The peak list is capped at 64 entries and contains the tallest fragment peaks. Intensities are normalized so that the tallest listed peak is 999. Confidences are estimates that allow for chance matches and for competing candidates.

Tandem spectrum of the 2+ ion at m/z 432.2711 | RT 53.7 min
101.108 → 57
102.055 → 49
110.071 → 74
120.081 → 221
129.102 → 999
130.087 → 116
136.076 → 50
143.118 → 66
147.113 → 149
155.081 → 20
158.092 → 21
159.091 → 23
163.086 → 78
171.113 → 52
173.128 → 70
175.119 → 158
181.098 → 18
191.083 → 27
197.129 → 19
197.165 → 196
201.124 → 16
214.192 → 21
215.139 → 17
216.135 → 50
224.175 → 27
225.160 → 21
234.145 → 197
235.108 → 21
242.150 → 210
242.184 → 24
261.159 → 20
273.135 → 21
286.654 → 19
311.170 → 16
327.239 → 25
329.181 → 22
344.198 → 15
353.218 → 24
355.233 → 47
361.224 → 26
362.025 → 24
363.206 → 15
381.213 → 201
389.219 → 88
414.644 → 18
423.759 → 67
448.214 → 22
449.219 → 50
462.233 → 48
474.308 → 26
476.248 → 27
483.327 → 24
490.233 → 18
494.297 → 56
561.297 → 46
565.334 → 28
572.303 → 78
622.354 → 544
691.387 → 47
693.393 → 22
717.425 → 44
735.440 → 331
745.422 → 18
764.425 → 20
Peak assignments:
mz,ion
147.11,y(1) +K
234.15,y(2) +S
381.21,y(3) +F
494.30,y(4) +L
565.33,y(5) +A
622.35,y(6) +G
735.44,y(7) +L
242.18,b(2) +KL
483.33,b(5) +GAL
717.43,b(7) +FS
129.10,y(1)-H2O
130.09,y(1)-NH3
216.14,y(2)-H2O
363.21,y(3)-H2O
224.18,b(2)-H2O
225.16,b(2)-NH3
353.22,b(4)-NH3
101.11,a(1)
214.19,a(2)
423.76,precursor-NH3++
143.12,int LG-CO
171.11,int LG
235.11,int FS
242.15,int LGA
261.16,int LF
355.23,int LGAL
389.22,int GALF
120.08,immonium F
Proposed peptide: KLGALFSK
Confidence in the match: 0.99
PTMs: none
Intensity explained: 72%
Cleavages seen: 7 of 7
Stretches of unproven order: none

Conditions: The digest was prepared with trypsin. Acquisition instrument: Q Exactive.